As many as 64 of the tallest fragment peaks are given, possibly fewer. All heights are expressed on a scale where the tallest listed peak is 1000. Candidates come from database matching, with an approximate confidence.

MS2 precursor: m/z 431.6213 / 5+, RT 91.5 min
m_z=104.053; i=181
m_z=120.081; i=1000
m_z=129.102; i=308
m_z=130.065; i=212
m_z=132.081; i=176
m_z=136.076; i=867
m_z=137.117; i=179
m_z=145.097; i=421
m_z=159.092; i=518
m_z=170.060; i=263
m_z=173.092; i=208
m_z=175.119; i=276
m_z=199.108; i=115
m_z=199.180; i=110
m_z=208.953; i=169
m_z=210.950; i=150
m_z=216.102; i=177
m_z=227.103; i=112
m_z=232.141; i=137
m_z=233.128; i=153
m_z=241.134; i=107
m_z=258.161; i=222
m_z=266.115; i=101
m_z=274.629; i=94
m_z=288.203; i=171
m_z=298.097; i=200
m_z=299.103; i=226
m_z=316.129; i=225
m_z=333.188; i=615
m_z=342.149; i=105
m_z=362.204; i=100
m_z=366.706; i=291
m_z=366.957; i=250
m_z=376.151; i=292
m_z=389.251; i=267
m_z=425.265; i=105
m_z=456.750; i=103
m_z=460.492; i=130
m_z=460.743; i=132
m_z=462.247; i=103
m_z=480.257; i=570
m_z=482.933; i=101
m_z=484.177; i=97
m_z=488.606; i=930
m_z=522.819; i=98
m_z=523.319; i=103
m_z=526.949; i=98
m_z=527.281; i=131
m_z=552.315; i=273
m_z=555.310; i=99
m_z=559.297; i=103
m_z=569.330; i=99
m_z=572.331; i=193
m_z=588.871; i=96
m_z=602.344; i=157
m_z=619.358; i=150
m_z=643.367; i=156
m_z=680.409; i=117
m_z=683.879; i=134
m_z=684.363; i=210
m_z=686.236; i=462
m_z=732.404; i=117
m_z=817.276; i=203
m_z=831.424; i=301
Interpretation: WEPYDPEKKWDKYTIR
Conf.: secure
Competing matches: nothing close
Molecular formula: C102H144N24O28; Cleavages seen: 11 of 15; Protein match: Protein FAM50A (FAM50A, Q14320); Protein positions: 324-339; Taxon: Homo sapiens; Order not fixed by the main ion series: W1-E2, P3-Y4, K9-D11
Peak annotations: 488.606 y11³⁺, 136.076 Imm-Y, 159.092 Imm-W, 376.151 internal PYD, 175.119 y1, 552.315 y4, 389.251 y3, 316.129 b2, 288.203 y2, 619.358 y9²⁺, 683.879 y10²⁺, 527.281 y12³⁺ iso1, 732.404 y11²⁺, 680.409 y5, 555.310 y8²⁺, 526.949 y12³⁺

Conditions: Sample origin: Homo sapiens. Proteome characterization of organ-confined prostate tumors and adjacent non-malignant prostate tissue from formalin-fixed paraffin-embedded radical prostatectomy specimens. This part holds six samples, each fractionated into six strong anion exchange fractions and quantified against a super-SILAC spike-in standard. Protein cleavage by trypsin. Dissociation method: HCD.